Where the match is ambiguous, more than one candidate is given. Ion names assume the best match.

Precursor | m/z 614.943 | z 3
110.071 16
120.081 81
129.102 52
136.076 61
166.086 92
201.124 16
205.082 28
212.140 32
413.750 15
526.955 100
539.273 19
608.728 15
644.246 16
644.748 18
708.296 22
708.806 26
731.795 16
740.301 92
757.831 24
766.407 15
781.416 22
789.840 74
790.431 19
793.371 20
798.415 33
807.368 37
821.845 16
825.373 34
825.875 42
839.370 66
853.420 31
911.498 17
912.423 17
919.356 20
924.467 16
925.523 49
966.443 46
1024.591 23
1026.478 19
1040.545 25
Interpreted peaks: y1 +F 166.09, y7 853.42, y8 +A 924.47, b7 919.36, b12(2+) 740.30, b13(2+) +V 789.84, b14(2+) +V 839.37, b12-NH3(2+) 731.80, imm. F 120.08
Ranked matches:
  REM(ox)QENDASMRDVVF - probable
Calculated mass: 1841.8036 Da | Bond coverage: 5 of 14 | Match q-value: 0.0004 | Protein match: Cytochrome b-c1 complex subunit 1, mitochondrial (UQCRC1, P31930) | Precursor neutral mass: 1841.807 Da | Residues whose order the peaks leave open: R1-D7, S9-D12

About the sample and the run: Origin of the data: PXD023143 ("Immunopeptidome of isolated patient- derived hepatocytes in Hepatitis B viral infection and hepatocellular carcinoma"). Species: Homo sapiens. Was there a digestion step? No, the peptides were measured without protease treatment. Spectra were acquired by HCD fragmentation; the instrument was Orbitrap Fusion Lumos.